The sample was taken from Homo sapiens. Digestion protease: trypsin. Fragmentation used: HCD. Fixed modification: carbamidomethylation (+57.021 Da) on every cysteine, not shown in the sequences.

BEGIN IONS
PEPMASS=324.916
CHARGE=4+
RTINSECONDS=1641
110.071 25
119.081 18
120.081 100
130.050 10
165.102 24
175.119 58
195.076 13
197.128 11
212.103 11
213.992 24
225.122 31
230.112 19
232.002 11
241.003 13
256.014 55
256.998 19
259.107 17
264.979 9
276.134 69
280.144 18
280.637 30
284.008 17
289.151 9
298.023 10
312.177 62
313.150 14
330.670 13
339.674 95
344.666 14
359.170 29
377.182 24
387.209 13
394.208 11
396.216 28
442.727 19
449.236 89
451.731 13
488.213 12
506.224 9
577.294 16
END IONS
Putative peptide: FQTELTQHHR
Confidence: high, 99%
Alternatives: none
Modifications: none; Theoretical neutral mass: 1295.6371 Da; Cleavages seen: 8 of 9; Order not shown by the fragments: F1-Q2
Peak annotations: 175.119 is y1, 312.177 is y2, 449.236 is y3, 225.122 is y3++, 577.294 is y4, 289.151 is y4++, 339.674 is y5++, 396.216 is y6++, 276.134 is b2, 377.182 is b3, 506.224 is b4, 280.637 is y4-NH3++, 330.670 is y5-H2O++, 387.209 is y6-H2O++, 451.731 is y7-H2O++, 259.107 is b2-NH3, 359.170 is b3-H2O, 488.213 is b4-H2O, 212.103 is int QT-H2O, 230.112 is int QT, 110.071 is immonium H, 120.081 is immonium F